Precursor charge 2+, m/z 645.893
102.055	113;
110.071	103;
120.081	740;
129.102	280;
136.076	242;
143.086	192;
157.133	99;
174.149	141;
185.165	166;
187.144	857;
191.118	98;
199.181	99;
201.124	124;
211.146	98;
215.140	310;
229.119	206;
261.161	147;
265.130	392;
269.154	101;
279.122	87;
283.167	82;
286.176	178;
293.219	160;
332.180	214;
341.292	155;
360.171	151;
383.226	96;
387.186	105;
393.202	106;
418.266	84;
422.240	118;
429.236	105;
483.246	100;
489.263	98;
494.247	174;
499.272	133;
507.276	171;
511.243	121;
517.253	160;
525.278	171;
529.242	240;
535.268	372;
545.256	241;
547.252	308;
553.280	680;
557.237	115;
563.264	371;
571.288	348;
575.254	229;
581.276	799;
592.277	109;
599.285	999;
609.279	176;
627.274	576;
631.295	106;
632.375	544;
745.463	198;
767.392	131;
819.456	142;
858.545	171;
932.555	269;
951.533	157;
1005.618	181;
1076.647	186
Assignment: TLAFLLPIFQK, 0.99
PTMs: none; Bond coverage: 6 of 10; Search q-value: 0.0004; Measured neutral mass: 1289.771 Da; Stretches of unproven order: T1-L2, P7-I8, F9-K11
Peak identities:
Imm-F 120.08
y1-H2O 129.10
a2 187.14
b2 215.14
b3 286.18
y3 422.24
y5 632.38
y6 745.46
y7 858.55
y8 1005.62
y9 1076.65

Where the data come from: Enzyme used for proteolysis: trypsin.